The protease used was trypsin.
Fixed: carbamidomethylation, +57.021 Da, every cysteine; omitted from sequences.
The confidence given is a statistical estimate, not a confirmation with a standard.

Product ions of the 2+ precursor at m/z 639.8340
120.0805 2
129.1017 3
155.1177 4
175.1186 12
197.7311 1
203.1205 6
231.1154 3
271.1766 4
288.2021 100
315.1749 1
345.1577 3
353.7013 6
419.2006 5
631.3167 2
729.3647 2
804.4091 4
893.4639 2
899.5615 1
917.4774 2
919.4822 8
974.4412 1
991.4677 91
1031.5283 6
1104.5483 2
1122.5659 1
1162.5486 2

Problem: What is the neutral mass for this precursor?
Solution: First m/z − 1.00728, then × 2: 1277.653 Da.

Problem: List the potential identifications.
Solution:
1) VMNLDRFDLR, probability 99%

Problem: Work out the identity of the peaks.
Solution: 120.0805 imm F, 175.1186 y(1), 203.1205 a(2), 231.1154 b(2), 271.1766 y(2)-17, 288.2021 y(2), 345.1577 b(3), 353.7013 y(5)^2, 419.2006 internal DRF, 631.3167 precursor-17^2, 729.3647 b(6), 917.4774 y(7)-17, 974.4412 b(8)-17, 991.4677 b(8), 1031.5283 y(8)-17, 1104.5483 b(9)

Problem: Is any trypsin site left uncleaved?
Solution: Missed cleavage count: 1; located after R6.

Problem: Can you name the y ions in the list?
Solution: y1, y2 and y5.

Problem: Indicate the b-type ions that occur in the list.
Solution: b2, b3, b6, b8 and b9.